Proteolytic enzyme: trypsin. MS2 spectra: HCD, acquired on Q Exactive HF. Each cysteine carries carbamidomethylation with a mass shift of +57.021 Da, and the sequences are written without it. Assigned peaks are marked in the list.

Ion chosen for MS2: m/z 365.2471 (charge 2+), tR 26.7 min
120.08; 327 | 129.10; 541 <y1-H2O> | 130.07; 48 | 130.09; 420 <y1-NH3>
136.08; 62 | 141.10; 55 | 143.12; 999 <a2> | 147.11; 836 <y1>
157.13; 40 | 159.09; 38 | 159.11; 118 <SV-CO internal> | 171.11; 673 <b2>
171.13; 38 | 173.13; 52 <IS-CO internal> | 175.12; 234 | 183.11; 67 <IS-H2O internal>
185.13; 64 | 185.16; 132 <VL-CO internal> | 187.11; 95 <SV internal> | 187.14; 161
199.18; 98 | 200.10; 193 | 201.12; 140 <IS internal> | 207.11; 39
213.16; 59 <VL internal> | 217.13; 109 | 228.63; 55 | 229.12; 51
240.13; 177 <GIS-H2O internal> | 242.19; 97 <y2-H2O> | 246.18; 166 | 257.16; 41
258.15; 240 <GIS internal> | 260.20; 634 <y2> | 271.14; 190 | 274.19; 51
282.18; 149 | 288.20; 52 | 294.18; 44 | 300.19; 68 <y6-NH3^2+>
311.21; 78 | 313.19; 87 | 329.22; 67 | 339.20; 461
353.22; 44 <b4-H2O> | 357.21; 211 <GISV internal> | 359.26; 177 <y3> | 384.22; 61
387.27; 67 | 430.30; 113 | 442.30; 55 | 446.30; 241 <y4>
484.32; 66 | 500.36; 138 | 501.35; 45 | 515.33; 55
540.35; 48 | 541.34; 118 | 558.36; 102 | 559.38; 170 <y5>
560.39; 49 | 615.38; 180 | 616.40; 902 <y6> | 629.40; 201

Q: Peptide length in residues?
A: The peptide is 7 residues long.

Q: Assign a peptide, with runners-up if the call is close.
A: LGISVLK (90%) / LGLSVIK (5%)